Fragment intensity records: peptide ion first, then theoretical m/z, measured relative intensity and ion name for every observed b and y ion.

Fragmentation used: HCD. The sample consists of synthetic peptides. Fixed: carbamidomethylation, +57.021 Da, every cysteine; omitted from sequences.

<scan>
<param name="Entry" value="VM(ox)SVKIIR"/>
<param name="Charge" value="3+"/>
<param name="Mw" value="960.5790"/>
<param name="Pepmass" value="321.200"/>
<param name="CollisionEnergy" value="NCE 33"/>
<Mz>175.119 247.111 265.195 288.203 334.143 358.245 401.287 529.382 628.450 715.482</Mz>
<RelativeIntensity>100 7 7 74 13 7 93 65 22 12</RelativeIntensity>
<annotation>"y(1)+" "b(2)+" "y(4)++" "y(2)+" "b(3)+" "y(6)++" "y(3)+" "y(4)+" "y(5)+" "y(6)+"</annotation>
</scan>

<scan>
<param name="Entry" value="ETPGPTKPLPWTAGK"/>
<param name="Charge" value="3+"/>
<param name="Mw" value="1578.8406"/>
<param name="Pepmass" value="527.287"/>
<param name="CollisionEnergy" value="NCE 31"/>
<Mz>147.113 204.134 231.098 275.171 330.179 376.219 435.248 499.295 562.298 598.345 602.822 626.856 659.351 675.382 772.435 869.488 997.583 1098.631</Mz>
<RelativeIntensity>4 11 17 8 33 15 4 5 11 35 1 54 64 100 4 40 4 1</RelativeIntensity>
<annotation>"y(1)+" "y(2)+" "b(2)+" "y(3)+" "y(6)++" "y(4)+" "y(8)++" "y(9)++" "y(5)+" "y(11)++" "b(11)++" "y(12)++" "y(6)+" "y(13)++" "y(7)+" "y(8)+" "y(9)+" "y(10)+"</annotation>
</scan>

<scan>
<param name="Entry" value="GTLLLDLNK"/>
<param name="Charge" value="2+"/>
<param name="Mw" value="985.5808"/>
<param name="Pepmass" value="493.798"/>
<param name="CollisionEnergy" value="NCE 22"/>
<Mz>147.113 159.076 261.156 272.160 358.221 374.240 385.245 414.763 465.287 489.267 498.329 602.351 613.356 715.435 726.440 828.519</Mz>
<RelativeIntensity>3 16 5 28 2 7 22 38 3 34 8 100 2 78 1 36</RelativeIntensity>
<annotation>"y(1)+" "b(2)+" "y(2)+" "b(3)+" "y(6)++" "y(3)+" "b(4)+" "y(7)++" "y(8)++" "y(4)+" "b(5)+" "y(5)+" "b(6)+" "y(6)+" "b(7)+" "y(7)+"</annotation>
</scan>

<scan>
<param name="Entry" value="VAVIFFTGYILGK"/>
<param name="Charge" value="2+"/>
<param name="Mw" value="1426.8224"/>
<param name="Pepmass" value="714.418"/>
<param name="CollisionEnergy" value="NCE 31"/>
<Mz>171.113 204.134 270.181 317.218 383.265 430.302 530.334 593.366 650.387 751.435 898.503 1045.572 1158.656 1257.724 1328.761</Mz>
<RelativeIntensity>71 21 93 21 18 11 4 6 23 36 59 100 49 10 4</RelativeIntensity>
<annotation>"b(2)+" "y(2)+" "b(3)+" "y(3)+" "b(4)+" "y(4)+" "b(5)+" "y(5)+" "y(6)+" "y(7)+" "y(8)+" "y(9)+" "y(10)+" "y(11)+" "y(12)+"</annotation>
</scan>

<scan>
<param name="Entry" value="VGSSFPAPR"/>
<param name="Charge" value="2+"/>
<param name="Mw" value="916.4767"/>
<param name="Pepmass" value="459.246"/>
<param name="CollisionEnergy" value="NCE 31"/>
<Mz>157.097 175.119 220.634 244.129 272.172 294.169 343.209 440.262 587.330 674.362 761.394 818.416</Mz>
<RelativeIntensity>14 3 7 4 6 4 4 100 21 16 21 45</RelativeIntensity>
<annotation>"b(2)+" "y(1)+" "y(4)++" "b(3)+" "y(2)+" "y(5)++" "y(3)+" "y(4)+" "y(5)+" "y(6)+" "y(7)+" "y(8)+"</annotation>
</scan>

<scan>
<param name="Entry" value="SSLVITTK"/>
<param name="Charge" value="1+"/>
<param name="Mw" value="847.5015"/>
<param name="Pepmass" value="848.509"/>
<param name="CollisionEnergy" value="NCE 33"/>
<Mz>147.113 175.071 248.160 288.155 349.208 387.224 462.292 500.308 561.361 601.356 674.445 702.403 761.477</Mz>
<RelativeIntensity>14 4 22 85 72 100 50 15 16 7 5 1 2</RelativeIntensity>
<annotation>"y(1)+" "b(2)+" "y(2)+" "b(3)+" "y(3)+" "b(4)+" "y(4)+" "b(5)+" "y(5)+" "b(6)+" "y(6)+" "b(7)+" "y(7)+"</annotation>
</scan>

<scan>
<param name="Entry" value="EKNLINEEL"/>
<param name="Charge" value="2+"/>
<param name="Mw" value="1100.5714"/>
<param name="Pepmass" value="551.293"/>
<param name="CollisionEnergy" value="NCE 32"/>
<Mz>132.102 258.145 261.145 356.703 390.187 421.224 485.272 504.230 598.356 712.399 841.441 970.484</Mz>
<RelativeIntensity>100 15 11 11 8 23 58 6 42 26 66 38</RelativeIntensity>
<annotation>"y(1)+" "b(2)+" "y(2)+" "b(6)++" "y(3)+" "b(7)++" "b(4)+" "y(4)+" "b(5)+" "b(6)+" "b(7)+" "b(8)+"</annotation>
</scan>

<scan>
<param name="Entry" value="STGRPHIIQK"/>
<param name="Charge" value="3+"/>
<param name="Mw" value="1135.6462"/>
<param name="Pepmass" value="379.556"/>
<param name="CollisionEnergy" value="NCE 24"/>
<Mz>147.113 189.087 251.173 275.171 318.664 368.229 375.206 388.255 402.210 431.748 446.280 474.791 495.778 501.340 525.314 636.321 735.451 749.405 862.489</Mz>
<RelativeIntensity>12 14 2 10 17 2 21 14 4 10 2 100 6 10 56 21 5 6 4</RelativeIntensity>
<annotation>"y(1)+" "b(2)+" "y(4)++" "y(2)+" "b(6)++" "y(6)++" "b(7)++" "y(3)+" "b(4)+" "b(8)++" "y(7)++" "y(8)++" "b(9)++" "y(4)+" "y(9)++" "b(6)+" "y(6)+" "b(7)+" "b(8)+"</annotation>
</scan>

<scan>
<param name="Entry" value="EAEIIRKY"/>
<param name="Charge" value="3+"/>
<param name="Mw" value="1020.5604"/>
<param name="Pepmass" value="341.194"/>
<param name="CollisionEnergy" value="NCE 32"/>
<Mz>182.081 201.087 233.642 290.184 310.176 346.726 411.248 446.766 466.277 579.361 692.445 821.488</Mz>
<RelativeIntensity>27 14 5 19 16 22 5 2 55 100 27 5</RelativeIntensity>
<annotation>"y(1)+" "b(2)+" "y(3)++" "y(4)++" "y(2)+" "y(5)++" "y(6)++" "y(7)++" "y(3)+" "y(4)+" "y(5)+" "y(6)+"</annotation>
</scan>

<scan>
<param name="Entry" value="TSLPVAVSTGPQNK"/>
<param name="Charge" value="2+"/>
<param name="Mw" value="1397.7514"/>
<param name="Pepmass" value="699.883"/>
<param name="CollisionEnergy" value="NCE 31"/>
<Mz>147.113 189.087 261.156 302.171 399.224 486.267 498.292 543.289 549.301 569.329 605.843 644.336 731.368 830.437 901.474 1000.542 1097.595 1210.679</Mz>
<RelativeIntensity>3 18 8 3 4 18 3 25 93 3 16 19 75 44 86 23 100 2</RelativeIntensity>
<annotation>"y(1)+" "b(2)+" "y(2)+" "b(3)+" "b(4)+" "y(4)+" "b(5)+" "y(5)+" "y(11)++" "b(6)+" "y(12)++" "y(6)+" "y(7)+" "y(8)+" "y(9)+" "y(10)+" "y(11)+" "y(12)+"</annotation>
</scan>